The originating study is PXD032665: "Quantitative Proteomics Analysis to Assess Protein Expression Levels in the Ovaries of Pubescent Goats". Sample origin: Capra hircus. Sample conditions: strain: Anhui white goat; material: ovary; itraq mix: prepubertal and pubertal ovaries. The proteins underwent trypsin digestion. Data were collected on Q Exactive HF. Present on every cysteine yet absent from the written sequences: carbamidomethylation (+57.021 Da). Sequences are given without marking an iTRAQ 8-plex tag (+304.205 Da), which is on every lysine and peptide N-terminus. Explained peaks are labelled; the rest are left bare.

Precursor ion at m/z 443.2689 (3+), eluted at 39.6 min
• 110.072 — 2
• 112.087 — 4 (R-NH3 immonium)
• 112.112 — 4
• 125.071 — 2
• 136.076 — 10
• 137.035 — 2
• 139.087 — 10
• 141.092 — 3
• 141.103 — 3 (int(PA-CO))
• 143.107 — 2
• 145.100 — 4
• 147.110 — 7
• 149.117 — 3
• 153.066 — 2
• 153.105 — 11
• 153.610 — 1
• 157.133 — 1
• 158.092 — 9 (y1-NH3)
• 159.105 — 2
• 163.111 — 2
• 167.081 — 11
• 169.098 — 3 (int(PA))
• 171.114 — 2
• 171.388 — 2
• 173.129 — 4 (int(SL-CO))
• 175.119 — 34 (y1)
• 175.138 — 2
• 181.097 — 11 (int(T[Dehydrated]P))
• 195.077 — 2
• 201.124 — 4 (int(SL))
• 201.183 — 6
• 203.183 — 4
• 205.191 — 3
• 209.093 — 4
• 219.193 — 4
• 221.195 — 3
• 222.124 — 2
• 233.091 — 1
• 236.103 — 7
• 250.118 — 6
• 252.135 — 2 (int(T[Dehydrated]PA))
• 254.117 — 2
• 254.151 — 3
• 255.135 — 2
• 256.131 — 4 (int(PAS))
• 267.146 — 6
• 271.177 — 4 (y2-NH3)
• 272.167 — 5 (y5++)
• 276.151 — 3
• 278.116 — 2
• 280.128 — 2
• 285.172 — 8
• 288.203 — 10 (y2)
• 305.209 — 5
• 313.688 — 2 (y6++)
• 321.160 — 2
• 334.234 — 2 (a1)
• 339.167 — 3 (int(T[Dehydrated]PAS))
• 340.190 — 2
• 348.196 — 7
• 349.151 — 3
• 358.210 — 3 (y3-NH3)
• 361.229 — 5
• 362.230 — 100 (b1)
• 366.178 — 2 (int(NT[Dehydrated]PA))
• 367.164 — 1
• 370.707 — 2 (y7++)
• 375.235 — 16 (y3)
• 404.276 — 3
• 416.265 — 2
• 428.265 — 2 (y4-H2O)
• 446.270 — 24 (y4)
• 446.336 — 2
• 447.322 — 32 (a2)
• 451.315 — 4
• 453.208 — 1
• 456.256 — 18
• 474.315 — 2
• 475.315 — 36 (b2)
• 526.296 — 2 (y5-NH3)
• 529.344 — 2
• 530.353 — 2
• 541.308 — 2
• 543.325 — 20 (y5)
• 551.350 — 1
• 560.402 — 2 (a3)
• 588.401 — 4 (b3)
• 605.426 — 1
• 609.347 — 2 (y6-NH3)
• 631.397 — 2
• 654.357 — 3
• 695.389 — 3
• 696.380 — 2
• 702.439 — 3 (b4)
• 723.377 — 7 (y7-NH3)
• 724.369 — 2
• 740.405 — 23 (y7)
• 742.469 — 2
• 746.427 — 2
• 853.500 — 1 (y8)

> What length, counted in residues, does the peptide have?
Residue count: 10.

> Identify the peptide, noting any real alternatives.
GLLNT[Dehydrated]PASLR
Certainty: highly likely

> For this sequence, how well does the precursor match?
m/z (calc) = 443.2715; error = -5.8 ppm.